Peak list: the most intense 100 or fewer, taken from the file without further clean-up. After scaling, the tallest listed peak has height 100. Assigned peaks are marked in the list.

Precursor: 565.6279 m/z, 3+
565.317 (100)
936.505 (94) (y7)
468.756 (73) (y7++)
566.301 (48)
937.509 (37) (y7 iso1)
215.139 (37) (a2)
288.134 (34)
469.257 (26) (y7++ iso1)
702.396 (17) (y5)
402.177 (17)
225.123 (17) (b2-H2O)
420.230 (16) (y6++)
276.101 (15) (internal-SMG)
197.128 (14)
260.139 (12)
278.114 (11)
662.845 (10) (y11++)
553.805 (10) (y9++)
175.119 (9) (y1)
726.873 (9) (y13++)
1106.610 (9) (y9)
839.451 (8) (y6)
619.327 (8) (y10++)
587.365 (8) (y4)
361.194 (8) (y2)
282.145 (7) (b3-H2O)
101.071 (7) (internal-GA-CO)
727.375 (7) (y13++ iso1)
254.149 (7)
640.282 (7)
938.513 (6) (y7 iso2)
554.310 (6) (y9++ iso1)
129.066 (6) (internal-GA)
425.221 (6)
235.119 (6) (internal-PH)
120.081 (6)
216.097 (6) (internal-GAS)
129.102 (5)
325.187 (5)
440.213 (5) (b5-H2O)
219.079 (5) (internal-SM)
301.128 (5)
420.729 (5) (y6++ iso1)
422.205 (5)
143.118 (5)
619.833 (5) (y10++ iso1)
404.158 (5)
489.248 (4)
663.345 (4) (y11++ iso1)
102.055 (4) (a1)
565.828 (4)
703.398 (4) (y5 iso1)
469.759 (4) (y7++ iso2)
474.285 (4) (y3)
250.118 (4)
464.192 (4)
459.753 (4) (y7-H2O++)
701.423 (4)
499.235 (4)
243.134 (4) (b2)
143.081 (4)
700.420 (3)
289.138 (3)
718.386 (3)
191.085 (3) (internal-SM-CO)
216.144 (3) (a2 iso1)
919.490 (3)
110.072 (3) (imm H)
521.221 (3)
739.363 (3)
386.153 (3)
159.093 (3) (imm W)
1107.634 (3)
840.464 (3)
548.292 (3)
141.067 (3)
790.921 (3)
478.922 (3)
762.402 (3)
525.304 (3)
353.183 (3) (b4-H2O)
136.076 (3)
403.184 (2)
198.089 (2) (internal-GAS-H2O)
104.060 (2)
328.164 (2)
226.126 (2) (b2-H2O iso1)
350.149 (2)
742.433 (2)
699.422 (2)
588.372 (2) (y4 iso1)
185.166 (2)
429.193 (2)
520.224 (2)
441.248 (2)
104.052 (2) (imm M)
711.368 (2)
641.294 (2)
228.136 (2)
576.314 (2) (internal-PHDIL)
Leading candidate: ELGASMGIPHDILWR (prob. 0.99)
PTMs: none; Calculated mass: 1693.8610 Da; Error: +0.5 ppm; Cleavages seen: 11 of 14; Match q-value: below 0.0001; From protein: GMP synthase (glutamine-hydrolyzing) (Amuc_0738, B2UQ39); Residues: 368-382; Protein's organism: Akkermansia muciniphila; Neutral mass: 1693.862 Da

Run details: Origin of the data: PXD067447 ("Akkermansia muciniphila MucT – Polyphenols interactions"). Sample organism: Akkermansia muciniphila ATCC BAA-835. Conditions of this sample: strain: MucT (ATCC BAA-835); material: cells; medium: basal medium; treatment: vehicle control; time: 12 h. The enzyme used for digestion was trypsin. Note that the data were acquired on Orbitrap Exploris 480 with HCD fragmentation.